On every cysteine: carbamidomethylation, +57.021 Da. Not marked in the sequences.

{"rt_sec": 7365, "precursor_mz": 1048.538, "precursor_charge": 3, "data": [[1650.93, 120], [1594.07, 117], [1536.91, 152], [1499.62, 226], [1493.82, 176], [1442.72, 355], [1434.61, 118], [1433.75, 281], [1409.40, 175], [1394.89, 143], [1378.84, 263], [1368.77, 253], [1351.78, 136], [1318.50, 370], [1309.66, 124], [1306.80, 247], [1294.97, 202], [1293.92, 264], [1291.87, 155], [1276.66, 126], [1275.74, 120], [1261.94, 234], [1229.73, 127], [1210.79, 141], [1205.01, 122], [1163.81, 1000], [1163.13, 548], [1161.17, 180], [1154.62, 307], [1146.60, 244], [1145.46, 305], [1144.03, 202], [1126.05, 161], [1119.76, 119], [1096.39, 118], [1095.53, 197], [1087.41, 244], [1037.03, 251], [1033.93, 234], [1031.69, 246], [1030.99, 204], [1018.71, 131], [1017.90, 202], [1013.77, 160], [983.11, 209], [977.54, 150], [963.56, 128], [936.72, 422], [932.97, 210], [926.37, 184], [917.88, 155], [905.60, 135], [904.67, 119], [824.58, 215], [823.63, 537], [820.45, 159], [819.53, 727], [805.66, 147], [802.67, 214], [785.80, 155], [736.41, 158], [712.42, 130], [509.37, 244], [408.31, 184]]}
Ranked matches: {"DKANYQVPYTITVNGTSQNILSNLTFNK": "near certain, 99%"}
Calculated mass: 3142.5935 Da; Explained intensity: 55%; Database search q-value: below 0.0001; From protein: 65 kDa membrane protein (NWMN_1872, A6QIG2); Residues: 156-183; Organism: Staphylococcus aureus; Order not fixed by the main ion series: D1-V7, P8-I11, G15-T16, N19-I20
Annotated peaks: 408.31 (y3) | 509.37 (y4) | 736.41 (y6) | 819.53 (b7) | 820.45 (b7 13C) | 823.63 (y7) | 824.58 (y7 13C) | 926.37 (y17++) | 936.72 (y8) | 1031.69 (y9-H2O) | 1161.17 (b21++) | 1163.13 (y21++) | 1163.81 (y10) | 1205.01 (b22++) | 1261.94 (b23++) | 1275.74 (b11-H2O) | 1291.87 (y11) | 1293.92 (b11) | 1294.97 (b11 13C) | 1318.50 (b24++) | 1368.77 (b25++) | 1378.84 (y12) | 1394.89 (b12) | 1442.72 (b26++) | 1493.82 (b13) | 1499.62 (b27++) | 1536.91 (y14) | 1650.93 (y15)

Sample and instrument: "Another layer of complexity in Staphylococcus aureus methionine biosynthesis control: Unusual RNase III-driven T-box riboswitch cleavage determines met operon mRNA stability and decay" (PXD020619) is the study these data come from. Derived from Staphylococcus aureus subsp. aureus str. Newman. The sample: strain: Newman; material: cells; medium: chemically defined medium without methionine; treatment: methionine addition after methionine deprivation; dose: 10 mM methionine; time: 240 min after methionine addition; method: Orbitrap Elite, label-free. Protein digestion was performed with trypsin. Spectra were acquired by CID fragmentation. The fragment scans are low resolution (about ±0.5 m/z).